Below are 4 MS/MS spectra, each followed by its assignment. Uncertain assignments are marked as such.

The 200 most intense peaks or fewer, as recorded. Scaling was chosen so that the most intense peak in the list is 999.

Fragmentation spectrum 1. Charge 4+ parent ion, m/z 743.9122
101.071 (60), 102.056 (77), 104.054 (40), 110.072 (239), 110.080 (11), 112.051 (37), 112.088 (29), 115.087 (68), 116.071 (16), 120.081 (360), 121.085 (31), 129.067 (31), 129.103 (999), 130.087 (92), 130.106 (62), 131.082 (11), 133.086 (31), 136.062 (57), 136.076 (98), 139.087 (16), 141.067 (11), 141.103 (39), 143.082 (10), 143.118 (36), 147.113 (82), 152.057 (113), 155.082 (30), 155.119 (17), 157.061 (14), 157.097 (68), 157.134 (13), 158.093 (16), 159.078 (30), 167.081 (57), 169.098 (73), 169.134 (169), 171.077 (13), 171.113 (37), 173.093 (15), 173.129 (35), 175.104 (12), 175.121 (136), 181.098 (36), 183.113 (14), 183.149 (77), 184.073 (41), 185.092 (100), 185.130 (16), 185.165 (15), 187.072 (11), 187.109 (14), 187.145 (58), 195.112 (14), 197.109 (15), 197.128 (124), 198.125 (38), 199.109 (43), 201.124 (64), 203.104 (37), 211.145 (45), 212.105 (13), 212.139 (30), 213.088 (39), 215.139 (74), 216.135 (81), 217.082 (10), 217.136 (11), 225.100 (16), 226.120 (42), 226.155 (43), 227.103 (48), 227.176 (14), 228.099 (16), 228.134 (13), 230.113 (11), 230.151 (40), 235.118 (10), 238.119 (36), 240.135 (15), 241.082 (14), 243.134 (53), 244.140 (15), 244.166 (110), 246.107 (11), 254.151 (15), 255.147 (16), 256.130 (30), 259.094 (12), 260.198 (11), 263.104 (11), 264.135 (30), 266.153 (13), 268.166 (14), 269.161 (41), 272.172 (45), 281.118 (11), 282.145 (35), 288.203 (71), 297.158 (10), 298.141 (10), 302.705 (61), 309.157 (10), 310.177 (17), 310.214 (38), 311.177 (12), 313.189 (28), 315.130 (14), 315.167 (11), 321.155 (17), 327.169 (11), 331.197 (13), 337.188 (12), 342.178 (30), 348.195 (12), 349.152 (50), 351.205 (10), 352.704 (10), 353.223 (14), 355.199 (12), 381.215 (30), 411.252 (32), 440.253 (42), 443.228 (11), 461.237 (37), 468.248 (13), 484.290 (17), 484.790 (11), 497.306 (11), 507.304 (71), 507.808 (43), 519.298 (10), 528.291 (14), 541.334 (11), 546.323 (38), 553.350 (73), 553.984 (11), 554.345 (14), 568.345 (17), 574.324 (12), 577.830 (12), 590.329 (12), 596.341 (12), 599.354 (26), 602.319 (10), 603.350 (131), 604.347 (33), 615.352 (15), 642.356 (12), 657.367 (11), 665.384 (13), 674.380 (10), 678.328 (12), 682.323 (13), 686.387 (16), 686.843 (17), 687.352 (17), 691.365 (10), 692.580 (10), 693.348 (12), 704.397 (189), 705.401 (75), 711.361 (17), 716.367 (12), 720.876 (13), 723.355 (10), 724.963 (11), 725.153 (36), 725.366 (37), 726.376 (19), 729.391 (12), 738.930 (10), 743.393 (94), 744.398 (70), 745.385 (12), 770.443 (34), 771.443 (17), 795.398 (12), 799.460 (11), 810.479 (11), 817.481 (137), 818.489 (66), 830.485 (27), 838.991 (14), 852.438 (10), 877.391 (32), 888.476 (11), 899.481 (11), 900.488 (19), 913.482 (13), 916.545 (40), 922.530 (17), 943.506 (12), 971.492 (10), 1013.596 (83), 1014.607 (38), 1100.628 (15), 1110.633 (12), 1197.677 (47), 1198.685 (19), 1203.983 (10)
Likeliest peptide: not identified

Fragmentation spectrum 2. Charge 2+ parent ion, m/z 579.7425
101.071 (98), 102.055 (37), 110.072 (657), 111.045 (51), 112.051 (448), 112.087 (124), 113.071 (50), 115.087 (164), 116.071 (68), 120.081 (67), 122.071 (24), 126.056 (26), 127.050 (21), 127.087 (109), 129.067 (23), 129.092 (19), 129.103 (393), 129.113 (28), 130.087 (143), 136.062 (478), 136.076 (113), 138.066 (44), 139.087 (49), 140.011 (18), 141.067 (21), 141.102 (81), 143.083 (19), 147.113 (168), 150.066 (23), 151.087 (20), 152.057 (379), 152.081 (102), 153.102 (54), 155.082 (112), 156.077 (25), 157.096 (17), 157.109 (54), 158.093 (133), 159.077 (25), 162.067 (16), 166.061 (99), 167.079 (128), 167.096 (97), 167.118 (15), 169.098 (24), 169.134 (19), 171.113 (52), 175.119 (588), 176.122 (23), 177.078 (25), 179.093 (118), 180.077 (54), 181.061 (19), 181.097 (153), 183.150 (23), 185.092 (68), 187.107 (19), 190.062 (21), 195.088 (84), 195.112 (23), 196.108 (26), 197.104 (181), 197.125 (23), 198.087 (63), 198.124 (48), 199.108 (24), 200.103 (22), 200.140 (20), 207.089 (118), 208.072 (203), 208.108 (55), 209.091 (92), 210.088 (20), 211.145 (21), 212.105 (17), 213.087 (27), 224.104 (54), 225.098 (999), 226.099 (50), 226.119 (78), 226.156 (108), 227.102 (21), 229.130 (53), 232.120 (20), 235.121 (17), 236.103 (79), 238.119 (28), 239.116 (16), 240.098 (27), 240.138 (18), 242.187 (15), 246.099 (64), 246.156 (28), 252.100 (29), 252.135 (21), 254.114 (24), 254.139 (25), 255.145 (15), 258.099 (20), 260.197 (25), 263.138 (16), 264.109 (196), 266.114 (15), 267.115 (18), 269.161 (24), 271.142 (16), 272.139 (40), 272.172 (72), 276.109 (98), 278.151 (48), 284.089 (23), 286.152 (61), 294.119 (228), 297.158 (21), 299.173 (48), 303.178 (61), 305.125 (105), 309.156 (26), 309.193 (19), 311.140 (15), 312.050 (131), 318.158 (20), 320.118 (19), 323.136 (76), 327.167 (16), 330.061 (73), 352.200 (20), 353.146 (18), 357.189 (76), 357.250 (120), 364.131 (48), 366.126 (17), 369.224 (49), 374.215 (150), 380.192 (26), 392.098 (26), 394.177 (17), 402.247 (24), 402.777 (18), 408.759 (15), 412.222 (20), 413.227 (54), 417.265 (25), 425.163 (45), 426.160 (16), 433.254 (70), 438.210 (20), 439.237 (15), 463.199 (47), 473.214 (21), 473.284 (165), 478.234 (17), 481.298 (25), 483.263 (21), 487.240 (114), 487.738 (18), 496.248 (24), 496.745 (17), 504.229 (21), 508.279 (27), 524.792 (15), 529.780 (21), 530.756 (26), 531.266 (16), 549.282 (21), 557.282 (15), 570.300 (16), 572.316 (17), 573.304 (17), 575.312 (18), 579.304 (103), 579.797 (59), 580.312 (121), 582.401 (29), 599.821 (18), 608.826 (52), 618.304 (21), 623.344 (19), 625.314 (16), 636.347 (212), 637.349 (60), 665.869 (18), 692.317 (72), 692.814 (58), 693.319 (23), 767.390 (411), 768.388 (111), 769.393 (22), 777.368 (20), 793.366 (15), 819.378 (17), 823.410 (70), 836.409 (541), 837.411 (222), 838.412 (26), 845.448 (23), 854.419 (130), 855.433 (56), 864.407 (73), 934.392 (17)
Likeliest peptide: SHS(+79.97)MYVAGAR [99%]
Theoretical neutral mass: 1157.4689 Da
Assignments: 101.071: int AG-CO, 110.072: imm H, 112.087: imm R-NH3, 129.067: int AG, 129.113: imm R, 136.076: imm Y, 157.109: y1-H2O, 158.093: y1-NH3, 171.113: int VA, 175.119: y1, 176.122: y1 iso1, 197.104: a2, 200.103: int AGA, 207.089: b2-H2O, 225.098: b2, 226.099: b2 iso1, 229.130: y2-NH3, 246.156: y2, 263.138: int YV, 286.152: y3-NH3, 294.119: b3-H3PO4, 299.173: int VAGA, 303.178: y3, 357.189: y4-NH3, 374.215: y4, 392.098: b3, 394.177: int MYV, 425.163: b4-H3PO4, 426.160: b4-H3PO4 iso1, 473.284: y5, 487.240: y9-H3PO4++, 487.738: y9-H3PO4++ iso1, 530.756: p-H3PO4++, 531.266: p-H3PO4++ iso1, 636.347: y6, 637.349: y6 iso1, 767.390: y7, 768.388: y7 iso1, 769.393: y7 iso2, 836.409: y8-H3PO4, 837.411: y8-H3PO4 iso1, 838.412: y8-H3PO4 iso2, 934.392: y8

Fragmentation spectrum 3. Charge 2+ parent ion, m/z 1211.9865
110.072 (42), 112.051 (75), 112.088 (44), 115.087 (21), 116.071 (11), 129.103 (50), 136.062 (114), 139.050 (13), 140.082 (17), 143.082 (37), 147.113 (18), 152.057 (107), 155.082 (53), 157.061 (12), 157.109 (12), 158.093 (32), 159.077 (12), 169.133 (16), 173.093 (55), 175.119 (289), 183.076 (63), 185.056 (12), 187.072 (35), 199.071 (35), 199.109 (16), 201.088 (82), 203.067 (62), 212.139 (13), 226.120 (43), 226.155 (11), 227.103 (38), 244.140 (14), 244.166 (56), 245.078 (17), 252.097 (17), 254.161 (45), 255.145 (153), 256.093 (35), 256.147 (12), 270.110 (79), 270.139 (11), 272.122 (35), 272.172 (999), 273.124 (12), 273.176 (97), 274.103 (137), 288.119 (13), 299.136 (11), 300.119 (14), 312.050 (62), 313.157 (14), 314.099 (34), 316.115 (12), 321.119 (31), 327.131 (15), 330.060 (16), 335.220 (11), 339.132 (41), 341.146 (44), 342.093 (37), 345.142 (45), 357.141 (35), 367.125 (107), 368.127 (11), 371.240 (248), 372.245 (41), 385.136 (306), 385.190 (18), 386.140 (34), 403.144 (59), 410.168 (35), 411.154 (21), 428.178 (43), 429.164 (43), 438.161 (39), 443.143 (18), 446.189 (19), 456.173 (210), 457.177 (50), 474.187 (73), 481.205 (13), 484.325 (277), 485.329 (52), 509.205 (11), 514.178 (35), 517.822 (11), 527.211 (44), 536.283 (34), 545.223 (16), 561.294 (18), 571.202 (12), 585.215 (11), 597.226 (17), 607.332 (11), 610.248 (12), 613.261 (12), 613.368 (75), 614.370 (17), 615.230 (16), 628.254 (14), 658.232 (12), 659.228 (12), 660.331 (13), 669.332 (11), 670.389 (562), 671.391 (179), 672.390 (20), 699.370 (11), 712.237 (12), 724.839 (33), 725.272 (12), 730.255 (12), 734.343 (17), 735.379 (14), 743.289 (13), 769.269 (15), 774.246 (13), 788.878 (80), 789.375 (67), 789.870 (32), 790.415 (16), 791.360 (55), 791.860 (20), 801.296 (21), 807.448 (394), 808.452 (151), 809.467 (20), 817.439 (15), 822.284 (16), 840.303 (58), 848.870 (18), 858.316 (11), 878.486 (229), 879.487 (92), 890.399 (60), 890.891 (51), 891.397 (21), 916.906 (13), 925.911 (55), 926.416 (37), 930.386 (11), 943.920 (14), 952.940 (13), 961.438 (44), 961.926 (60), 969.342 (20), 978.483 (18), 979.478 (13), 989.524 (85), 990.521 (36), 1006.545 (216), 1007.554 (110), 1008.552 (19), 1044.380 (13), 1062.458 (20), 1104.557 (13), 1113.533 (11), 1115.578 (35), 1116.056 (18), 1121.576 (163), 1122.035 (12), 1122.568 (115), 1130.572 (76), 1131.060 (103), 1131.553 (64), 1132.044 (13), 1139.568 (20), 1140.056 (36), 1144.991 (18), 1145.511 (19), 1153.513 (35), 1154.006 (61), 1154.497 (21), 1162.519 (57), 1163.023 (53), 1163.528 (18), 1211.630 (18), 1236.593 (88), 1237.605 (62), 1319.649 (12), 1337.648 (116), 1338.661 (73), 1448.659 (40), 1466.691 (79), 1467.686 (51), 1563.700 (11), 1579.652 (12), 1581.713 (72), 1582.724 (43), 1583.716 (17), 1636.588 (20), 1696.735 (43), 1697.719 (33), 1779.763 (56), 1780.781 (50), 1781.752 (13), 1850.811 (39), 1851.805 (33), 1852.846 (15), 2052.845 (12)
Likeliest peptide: unidentified

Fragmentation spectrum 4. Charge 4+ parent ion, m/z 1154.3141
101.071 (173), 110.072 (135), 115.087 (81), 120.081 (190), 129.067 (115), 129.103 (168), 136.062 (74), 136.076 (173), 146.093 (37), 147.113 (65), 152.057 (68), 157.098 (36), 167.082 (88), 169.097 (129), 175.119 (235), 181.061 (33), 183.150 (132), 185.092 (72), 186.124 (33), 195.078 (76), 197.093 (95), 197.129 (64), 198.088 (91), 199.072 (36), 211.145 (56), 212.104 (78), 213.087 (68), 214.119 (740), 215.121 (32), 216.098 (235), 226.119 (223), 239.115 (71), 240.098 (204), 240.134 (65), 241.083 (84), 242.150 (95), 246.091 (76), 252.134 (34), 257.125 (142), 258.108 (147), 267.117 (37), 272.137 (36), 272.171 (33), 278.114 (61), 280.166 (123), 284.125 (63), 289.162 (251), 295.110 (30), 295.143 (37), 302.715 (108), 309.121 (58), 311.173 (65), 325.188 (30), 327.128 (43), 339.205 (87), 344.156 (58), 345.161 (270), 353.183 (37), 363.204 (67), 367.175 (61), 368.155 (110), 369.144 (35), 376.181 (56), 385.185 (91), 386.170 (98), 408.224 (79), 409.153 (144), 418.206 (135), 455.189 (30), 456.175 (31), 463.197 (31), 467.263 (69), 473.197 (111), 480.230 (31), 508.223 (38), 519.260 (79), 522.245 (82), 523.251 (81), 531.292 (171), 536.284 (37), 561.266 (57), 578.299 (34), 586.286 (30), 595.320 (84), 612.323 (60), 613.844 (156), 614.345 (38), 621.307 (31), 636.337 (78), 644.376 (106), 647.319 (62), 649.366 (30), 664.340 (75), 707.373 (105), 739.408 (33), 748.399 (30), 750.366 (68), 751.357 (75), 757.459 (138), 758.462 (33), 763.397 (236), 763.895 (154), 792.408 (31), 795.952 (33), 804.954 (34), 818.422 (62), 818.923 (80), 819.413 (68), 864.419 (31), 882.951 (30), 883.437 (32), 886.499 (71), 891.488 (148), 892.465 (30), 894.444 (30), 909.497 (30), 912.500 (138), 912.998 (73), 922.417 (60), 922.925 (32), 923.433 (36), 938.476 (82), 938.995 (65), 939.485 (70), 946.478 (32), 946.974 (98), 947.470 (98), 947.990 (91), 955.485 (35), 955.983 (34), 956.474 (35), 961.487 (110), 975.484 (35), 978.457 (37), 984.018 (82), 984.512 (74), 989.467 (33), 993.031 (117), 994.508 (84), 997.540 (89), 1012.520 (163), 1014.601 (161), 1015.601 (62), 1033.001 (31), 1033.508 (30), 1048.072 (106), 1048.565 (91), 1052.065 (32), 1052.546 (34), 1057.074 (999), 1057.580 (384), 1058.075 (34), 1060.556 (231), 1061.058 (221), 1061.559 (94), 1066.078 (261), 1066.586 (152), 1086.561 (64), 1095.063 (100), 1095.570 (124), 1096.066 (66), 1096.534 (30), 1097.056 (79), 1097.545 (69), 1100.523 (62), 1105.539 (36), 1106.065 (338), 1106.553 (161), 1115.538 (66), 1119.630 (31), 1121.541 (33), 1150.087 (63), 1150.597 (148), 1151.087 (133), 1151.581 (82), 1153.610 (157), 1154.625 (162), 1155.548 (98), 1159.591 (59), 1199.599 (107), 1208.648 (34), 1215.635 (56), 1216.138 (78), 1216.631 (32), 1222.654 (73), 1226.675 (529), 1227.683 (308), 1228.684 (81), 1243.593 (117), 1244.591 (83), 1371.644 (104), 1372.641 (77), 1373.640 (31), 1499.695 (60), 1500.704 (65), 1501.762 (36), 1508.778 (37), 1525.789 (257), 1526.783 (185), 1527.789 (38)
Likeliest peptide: no peptide assigned

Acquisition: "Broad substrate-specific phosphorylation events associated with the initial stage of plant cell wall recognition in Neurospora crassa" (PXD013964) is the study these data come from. The sample was taken from Neurospora crassa. Sample details: strain: FGSC 2489; genotype: wild type; medium: Vogel's salts, pre-grown on 2% sucrose; treatment: D-xylose; dose: 2 mM; time: 2 minute; extract: IMAC phosphopeptide enrichment. Instrument of acquisition: Q Exactive.